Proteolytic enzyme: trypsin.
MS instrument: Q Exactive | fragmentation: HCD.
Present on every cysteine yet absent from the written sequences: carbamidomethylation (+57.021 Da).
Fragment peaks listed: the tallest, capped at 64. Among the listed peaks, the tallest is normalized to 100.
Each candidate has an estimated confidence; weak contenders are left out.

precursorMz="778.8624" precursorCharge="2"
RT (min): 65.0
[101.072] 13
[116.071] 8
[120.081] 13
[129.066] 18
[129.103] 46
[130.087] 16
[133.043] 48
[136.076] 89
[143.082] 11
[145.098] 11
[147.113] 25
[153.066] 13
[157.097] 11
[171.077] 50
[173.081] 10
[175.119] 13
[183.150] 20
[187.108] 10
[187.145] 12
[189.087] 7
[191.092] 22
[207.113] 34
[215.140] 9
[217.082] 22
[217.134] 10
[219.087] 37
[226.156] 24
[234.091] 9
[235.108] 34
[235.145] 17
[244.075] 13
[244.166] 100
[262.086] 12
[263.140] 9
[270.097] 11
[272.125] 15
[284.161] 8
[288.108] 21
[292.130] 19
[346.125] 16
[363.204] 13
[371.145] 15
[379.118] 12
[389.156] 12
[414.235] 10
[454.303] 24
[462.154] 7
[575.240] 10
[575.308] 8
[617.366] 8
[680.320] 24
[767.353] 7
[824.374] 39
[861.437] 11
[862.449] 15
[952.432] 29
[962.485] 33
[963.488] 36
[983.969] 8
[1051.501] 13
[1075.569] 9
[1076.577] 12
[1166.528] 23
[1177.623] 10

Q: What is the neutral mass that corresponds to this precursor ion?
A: The calculation (m/z − 1.00728) × 2 returns 1555.710 Da.

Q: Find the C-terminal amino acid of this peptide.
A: R (arginine).

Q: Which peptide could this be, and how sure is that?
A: {"YAGVDVQGSPFTCR": "99%"}

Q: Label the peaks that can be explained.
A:
- 101.072: imm. Q
- 120.081: imm. F
- 133.043: imm. C(cam)
- 136.076: imm. Y
- 175.119: y(1)
- 207.113: a(2)
- 235.108: b(2)
- 272.125: int GVD
- 292.130: b(3)
- 680.320: y(5)
- 767.353: y(6)
- 824.374: y(7)
- 952.432: y(8)
- 1051.501: y(9)
- 1166.528: y(10)

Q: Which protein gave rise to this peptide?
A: BMA-FLN-2, isoform a (bma-fln-2, A0A0H5S7S3), residues 1548 to 1561.

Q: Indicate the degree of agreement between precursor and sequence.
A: We calculate m/z 778.8617, so the error is +0.8 ppm.